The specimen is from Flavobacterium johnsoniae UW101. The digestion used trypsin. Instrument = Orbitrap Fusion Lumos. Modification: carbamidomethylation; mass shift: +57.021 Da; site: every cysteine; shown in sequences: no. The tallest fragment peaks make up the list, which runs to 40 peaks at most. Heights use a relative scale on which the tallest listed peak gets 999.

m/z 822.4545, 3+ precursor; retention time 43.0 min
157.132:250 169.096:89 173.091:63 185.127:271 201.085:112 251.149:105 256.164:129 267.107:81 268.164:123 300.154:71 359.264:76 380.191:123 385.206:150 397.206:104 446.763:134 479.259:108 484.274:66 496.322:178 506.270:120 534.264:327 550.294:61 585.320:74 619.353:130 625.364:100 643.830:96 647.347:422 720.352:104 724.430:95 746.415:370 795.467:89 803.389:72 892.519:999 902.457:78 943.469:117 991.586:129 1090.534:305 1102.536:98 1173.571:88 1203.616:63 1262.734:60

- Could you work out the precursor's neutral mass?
  It comes to 2464.342 Da, via (m/z − 1.00728) × 3.

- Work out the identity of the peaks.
  a(2) = 157.132 | internal-PA = 169.096 | internal-TA = 173.091 | b(2) = 185.127 | internal-AE = 201.085 | internal-HL = 251.149 | b(3) = 256.164 | internal-EH = 267.107 | internal-VPA = 268.164 | internal-AEV = 300.154 | y(3) = 359.264 | internal-EHL = 380.191 | b(4) = 385.206 | internal-PAVE = 397.206 | y(8)^2+ = 446.763 | internal-VEHL = 479.259 | b(5) = 484.274 | y(4) = 496.322 | internal-PAVEH = 534.264 | b(6) = 585.320 | y(5) = 625.364 | b(12)-H2O^2+ = 643.830 | internal-PAVEHL = 647.347 | y(6) = 724.430 | y(7) = 795.467 | y(8) = 892.519 | b(9) = 943.469 | y(9) = 991.586 | b(10) = 1090.534 | b(11) = 1203.616 | y(12) = 1262.734

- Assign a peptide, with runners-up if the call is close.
  ALAEVTKDDFLTAVVPAVEHLVK (0.99)

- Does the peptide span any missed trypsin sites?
  1 (after K7).

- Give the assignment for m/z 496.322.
  m/z 496.322 is labelled y(4), which refers to the last 4 residues (HLVK), charge 1+.